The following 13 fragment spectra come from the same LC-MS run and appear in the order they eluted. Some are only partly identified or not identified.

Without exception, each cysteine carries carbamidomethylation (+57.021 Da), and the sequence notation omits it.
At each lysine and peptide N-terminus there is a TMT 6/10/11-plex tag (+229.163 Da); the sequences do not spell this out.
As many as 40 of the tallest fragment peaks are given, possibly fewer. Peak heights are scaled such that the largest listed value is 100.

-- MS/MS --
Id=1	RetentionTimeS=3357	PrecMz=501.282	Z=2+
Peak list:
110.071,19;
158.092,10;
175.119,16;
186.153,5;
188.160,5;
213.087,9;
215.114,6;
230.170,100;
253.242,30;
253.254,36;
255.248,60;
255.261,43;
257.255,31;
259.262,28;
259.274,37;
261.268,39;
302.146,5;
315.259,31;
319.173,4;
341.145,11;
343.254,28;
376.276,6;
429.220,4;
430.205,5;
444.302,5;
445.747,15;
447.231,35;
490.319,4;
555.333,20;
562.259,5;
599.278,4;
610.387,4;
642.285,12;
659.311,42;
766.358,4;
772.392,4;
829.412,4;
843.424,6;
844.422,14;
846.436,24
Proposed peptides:
  IPDQSGR	fairly high, 90%
Chemical formula: C39[13C]4H73N12[15N]O14
Source protein: Lipopolysaccharide-binding protein (MGAL_10B017390, A0A8B6E9N0)
Neutral mass: 1000.549 Da
Residues whose order the peaks leave open: S5-G6
Interpreted peaks:
158.092: y1-NH3
175.119: y1
215.114: y2-NH3
230.170: cleaved tag
302.146: y3-NH3
315.259: a1
319.173: y3
341.145: internal-PDQ
343.254: b1
429.220: y4-H2O
430.205: y4-NH3
447.231: y4
555.333: b3
562.259: y5
642.285: y6-NH3
659.311: y6

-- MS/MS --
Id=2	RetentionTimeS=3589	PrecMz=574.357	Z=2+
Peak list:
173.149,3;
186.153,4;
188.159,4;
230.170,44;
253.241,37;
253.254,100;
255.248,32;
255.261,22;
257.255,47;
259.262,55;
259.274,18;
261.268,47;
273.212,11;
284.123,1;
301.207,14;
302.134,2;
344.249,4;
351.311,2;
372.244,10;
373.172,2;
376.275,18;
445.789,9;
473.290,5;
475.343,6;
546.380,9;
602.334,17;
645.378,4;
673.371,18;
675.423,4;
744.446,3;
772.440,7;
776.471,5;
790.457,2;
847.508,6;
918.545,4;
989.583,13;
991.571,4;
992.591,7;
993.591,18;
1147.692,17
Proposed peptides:
  AATEAVK	fairly high, 95%
Chemical formula: C45[13C]8H92N10[15N]2O15
Source protein: T-complex protein 1 subunit eta (MGAL_10B032682, A0A8B6BET1)
Neutral mass: 1146.699 Da
Residues whose order the peaks leave open: none
Interpreted peaks:
230.170: cleaved tag
273.212: a1
284.123: internal-ATE-H2O
301.207: b1
302.134: internal-ATE
344.249: a2
372.244: b2
373.172: internal-ATEA
376.275: y1
473.290: b3
475.343: y2
546.380: y3
602.334: b4
645.378: a5
673.371: b5
675.423: y4
744.446: a6
772.440: b6
776.471: y5
847.508: y6

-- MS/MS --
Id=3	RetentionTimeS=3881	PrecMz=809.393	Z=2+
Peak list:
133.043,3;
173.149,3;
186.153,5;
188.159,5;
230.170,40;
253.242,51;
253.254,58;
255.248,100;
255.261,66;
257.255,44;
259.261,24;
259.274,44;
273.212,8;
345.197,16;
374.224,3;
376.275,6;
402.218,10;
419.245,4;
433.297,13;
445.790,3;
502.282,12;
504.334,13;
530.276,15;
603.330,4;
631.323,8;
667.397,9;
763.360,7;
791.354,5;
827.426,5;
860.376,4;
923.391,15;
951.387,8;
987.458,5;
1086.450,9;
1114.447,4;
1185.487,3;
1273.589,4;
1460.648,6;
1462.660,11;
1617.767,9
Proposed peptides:
  DGQTCCYAGK	high, 99%
Chemical formula: C61[13C]8H110N16[15N]2O22S2
Source protein: Granulins domain-containing protein (MGAL_10B088499, A0A8B6H4V6)
Neutral mass: 1616.771 Da
Residues whose order the peaks leave open: none
Interpreted peaks:
133.043: imm. C(cam)
230.170: cleaved tag
345.197: b1
374.224: a2
376.275: y1
402.218: b2
433.297: y2
502.282: a3
504.334: y3
530.276: b3
603.330: a4
631.323: b4
667.397: y4
763.360: a5
791.354: b5
827.426: y5
923.391: a6
951.387: b6
987.458: y6
1086.450: a7
1114.447: b7
1185.487: b8
1273.589: y9
1617.767: precursor

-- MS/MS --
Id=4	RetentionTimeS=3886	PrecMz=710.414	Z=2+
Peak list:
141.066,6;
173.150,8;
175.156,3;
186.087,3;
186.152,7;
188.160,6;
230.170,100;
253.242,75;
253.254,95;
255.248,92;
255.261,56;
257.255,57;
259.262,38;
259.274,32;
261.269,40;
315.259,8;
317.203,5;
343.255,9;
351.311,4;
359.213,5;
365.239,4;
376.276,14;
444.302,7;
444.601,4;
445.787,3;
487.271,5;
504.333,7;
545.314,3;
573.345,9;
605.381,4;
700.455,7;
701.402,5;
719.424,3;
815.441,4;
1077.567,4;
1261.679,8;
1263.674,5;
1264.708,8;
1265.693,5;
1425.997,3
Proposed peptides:
  LTEQNTQK	fairly high, 90%
Chemical formula: C55[13C]8H108N14[15N]2O20
Source protein: Plasminogen activator inhibitor 1 RNA-binding protein (MGAL_10B089879, A0A8B6ER32)
Neutral mass: 1418.813 Da
Residues whose order the peaks leave open: none
Interpreted peaks:
230.170: cleaved tag
315.259: a1
343.255: b1
376.276: y1
444.302: b2
504.333: y2
573.345: b3
605.381: y3
701.402: b4
719.424: y4
815.441: b5
1077.567: y7

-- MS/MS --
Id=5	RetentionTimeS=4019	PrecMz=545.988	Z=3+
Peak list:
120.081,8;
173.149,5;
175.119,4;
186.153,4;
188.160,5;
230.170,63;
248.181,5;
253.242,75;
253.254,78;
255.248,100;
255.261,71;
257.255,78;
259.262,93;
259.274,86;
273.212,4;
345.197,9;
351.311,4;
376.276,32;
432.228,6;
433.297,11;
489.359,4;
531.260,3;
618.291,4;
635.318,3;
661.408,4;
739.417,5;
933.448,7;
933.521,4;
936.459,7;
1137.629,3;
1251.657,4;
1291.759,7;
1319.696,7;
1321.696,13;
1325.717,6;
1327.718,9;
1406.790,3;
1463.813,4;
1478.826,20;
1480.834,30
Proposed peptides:
  DGSEKDIGK	medium, 80%
Neutral mass: 1634.942 Da
Interpreted peaks:
230.170: cleaved tag
345.197: b1
376.276: y1
433.297: y2
618.291: b4
661.408: y4
1291.759: y8

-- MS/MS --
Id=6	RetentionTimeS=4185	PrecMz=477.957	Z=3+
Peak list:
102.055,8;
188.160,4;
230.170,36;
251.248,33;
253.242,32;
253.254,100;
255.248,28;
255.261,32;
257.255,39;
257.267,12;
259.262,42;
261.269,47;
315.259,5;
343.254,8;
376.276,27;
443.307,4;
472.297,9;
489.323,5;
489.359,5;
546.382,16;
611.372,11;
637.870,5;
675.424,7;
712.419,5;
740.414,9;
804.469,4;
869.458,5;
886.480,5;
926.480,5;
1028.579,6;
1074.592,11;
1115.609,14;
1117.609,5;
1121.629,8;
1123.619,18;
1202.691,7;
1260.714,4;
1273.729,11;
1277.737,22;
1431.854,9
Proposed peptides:
  LEREEGIK	high, 99%
Chemical formula: C57[13C]8H112N14[15N]2O19
Source protein: Isoleucine--tRNA ligase, cytoplasmic (MGAL_10B019699, A0A8B6DZ60)
Neutral mass: 1430.849 Da
Residues whose order the peaks leave open: none
Interpreted peaks:
102.055: imm. E
230.170: cleaved tag
315.259: a1
343.254: b1
376.276: y1
472.297: b2
489.359: y2
546.382: y3
611.372: b3-NH3
675.424: y4
740.414: b4-NH3
804.469: y5
869.458: b5-NH3
886.480: b5
926.480: b6-NH3
1431.854: precursor

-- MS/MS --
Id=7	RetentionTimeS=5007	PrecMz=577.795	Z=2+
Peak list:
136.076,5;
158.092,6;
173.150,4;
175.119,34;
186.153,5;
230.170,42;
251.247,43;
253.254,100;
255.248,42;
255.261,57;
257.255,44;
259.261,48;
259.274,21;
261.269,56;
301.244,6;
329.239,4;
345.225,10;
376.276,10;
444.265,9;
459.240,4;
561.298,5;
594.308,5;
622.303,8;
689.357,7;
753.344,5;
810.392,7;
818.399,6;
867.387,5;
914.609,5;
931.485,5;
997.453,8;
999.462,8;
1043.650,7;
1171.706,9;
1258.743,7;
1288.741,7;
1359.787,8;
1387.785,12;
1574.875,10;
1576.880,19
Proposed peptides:
  DNYMNLR	fairly high, 85%
Chemical formula: C46[13C]4H80N13[15N]O15S
Source protein: Uncharacterized protein (MGAL_10B092203B, A0A8B6FEC8)
Neutral mass: 1153.575 Da
Residues whose order the peaks leave open: none
Interpreted peaks:
136.076: imm. Y
158.092: y1-NH3
175.119: y1
230.170: cleaved tag
459.240: b2
594.308: a3
622.303: b3
753.344: b4
810.392: y6
867.387: b5
Probably mixed in: VDKLEQSEAVR, 3+, precursor 578.01. Ions: y3 345.225, b2 444.265, y5 561.298, y6 689.357, y7 818.399, b4 914.609, y8 931.485, b5 1043.650, b6 1171.706, b7 1258.743, y9 1288.741, b8 1387.785

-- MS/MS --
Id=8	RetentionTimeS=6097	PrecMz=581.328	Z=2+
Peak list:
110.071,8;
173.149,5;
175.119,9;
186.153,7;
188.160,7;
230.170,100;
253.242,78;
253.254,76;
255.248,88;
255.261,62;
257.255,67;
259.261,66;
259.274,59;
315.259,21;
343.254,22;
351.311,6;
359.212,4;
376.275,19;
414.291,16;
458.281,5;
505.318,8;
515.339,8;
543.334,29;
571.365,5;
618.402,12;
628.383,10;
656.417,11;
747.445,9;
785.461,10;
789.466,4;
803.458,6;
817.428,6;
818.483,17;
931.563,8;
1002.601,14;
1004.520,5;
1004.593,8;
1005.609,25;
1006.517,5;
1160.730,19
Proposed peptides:
  EVLGMVER	low, 60%
Neutral mass: 1160.641 Da
Interpreted peaks:
175.119: y1
230.170: cleaved tag
359.212: b1
458.281: b2
571.365: b3
628.383: b4

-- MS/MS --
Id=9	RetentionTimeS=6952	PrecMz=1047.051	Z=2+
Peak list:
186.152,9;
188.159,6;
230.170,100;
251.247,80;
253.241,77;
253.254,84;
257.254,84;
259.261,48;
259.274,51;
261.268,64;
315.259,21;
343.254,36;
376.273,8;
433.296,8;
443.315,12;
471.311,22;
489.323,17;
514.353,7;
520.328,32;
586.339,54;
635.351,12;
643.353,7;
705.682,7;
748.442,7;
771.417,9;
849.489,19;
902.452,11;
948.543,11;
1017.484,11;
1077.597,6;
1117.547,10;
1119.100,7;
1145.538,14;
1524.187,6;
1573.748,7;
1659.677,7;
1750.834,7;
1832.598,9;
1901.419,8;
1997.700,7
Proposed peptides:
  LVSPENVTMEEDSGK	low, 50%
Neutral mass: 2092.087 Da
Interpreted peaks:
230.170: cleaved tag
315.259: a1
343.254: b1
376.273: y1
433.296: y2
520.328: y3
635.351: y4
1573.748: b12
1750.834: y14

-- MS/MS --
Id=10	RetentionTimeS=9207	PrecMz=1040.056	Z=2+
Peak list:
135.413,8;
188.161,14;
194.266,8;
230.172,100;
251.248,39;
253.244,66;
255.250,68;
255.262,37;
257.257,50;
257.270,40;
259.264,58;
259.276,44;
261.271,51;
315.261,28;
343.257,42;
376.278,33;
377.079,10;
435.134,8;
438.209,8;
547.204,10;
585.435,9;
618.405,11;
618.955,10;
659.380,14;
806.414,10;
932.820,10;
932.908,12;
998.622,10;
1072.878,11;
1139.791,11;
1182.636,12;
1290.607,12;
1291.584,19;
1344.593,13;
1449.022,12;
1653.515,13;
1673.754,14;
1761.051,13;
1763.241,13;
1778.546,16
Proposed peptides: no reliable match
Neutral mass: 2078.097 Da

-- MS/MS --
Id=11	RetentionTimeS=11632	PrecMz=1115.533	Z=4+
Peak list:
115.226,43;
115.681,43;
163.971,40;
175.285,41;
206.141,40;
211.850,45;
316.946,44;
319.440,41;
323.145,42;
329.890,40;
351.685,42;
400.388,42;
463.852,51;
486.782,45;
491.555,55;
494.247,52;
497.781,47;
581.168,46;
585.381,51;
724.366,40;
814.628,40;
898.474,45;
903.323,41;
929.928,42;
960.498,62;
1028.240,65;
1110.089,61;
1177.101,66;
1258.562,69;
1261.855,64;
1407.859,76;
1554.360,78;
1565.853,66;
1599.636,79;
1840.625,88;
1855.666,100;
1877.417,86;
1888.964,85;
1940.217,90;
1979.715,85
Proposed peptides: no confident match
Neutral mass: 4458.103 Da

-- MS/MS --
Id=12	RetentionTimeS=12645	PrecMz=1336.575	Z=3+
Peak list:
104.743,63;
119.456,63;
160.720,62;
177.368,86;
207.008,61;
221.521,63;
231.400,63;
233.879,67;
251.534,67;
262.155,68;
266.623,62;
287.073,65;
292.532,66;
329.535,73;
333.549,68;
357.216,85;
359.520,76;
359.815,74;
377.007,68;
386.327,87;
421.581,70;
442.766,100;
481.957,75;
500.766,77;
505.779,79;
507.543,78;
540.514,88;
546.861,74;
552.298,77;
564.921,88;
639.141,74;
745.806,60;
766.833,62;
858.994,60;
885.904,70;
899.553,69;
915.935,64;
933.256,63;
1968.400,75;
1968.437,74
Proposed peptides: none found
Neutral mass: 4006.703 Da

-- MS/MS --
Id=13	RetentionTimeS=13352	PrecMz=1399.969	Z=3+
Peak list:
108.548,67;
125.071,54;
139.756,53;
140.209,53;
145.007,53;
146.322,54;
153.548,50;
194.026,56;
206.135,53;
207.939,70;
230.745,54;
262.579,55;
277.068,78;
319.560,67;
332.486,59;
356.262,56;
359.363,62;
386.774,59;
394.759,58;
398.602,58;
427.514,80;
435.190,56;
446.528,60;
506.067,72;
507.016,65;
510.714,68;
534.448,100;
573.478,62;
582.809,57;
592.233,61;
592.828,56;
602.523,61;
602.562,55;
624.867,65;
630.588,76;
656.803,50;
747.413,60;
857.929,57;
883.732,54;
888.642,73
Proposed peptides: unidentified
Neutral mass: 4196.885 Da

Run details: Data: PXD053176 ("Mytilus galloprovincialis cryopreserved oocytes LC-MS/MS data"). Sample organism: Mytilus galloprovincialis. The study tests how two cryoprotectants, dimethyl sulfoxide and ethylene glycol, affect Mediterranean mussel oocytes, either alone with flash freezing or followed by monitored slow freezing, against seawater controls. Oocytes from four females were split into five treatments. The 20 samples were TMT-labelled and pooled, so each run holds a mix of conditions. Experimental condition: material: oocytes; multiplexed conditions: seawater control, DMSO 1.5 M, ethylene glycol 1.5 M, each cryoprotectant with flash freezing or monitored slow freezing; fraction: 3. enzyme=trypsin. Run on LTQ Orbitrap Elite.